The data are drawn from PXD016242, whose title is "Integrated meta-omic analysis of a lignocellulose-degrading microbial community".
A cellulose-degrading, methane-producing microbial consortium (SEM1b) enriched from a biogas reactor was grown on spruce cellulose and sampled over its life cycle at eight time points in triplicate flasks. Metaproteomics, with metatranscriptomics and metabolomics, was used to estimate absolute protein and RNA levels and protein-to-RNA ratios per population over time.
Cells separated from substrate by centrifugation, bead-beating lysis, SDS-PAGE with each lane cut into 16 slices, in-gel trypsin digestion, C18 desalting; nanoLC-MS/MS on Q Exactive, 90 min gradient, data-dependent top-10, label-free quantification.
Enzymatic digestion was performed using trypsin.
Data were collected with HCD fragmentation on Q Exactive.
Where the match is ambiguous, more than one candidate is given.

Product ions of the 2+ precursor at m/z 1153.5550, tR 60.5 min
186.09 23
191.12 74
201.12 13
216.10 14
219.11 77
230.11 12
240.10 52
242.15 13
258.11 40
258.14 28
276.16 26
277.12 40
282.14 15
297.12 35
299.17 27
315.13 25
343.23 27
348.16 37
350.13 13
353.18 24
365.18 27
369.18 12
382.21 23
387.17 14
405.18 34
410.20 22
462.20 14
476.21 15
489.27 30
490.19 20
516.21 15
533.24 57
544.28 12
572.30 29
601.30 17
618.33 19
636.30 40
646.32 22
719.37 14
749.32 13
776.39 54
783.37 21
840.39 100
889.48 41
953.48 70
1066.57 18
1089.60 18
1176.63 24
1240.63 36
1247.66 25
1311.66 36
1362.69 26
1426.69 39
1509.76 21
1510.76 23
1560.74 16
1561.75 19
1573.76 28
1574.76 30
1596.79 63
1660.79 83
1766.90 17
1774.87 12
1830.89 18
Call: AFEQGISFDASSILGFM[Oxidation]NVEK - 99%
Modified residues: oxidation on M17; Molecular formula: C103H156N24O34S; Precursor mass error: +0.8 ppm; Matched intensity: 86%; Bond coverage: 16 of 20; Organism: Acetivibrio thermocellus
Fragment matches: internal QG = 186.09, a2 = 191.12, internal IS = 201.12, b2 = 219.11, internal EQ-28 = 230.11, internal EQ-18 = 240.10, internal EQ = 258.11, y2-18 = 258.14, y2 = 276.16, internal FE = 277.12, internal EQG-18 = 297.12, internal QGI = 299.17, internal EQG = 315.13, b3 = 348.16, internal SFD = 350.13, internal FEQ-18 = 387.17, internal FEQ = 405.18, internal FEQG = 462.20, b4 = 476.21, y4 = 489.27, internal M[Oxidation]NVE = 490.19, b5-17 = 516.21, b5 = 533.24, y5-64 = 572.30, a6 = 618.33, y5 = 636.30, b6 = 646.32, y6-64 = 719.37, y7-64 = 776.39, y6 = 783.37, y7 = 840.39, y8-64 = 889.48, y8 = 953.48, y9 = 1066.57, y10-64 = 1089.60, y11-64 = 1176.63, y11 = 1240.63, y12-64 = 1247.66, y12 = 1311.66, y13-64 = 1362.69, y13 = 1426.69, y14-64 = 1509.76, y14-64 13C = 1510.76, y14 = 1573.76, y14 13C = 1574.76, y15-64 = 1596.79, y15 = 1660.79, y17-64 = 1766.90, y17 = 1830.89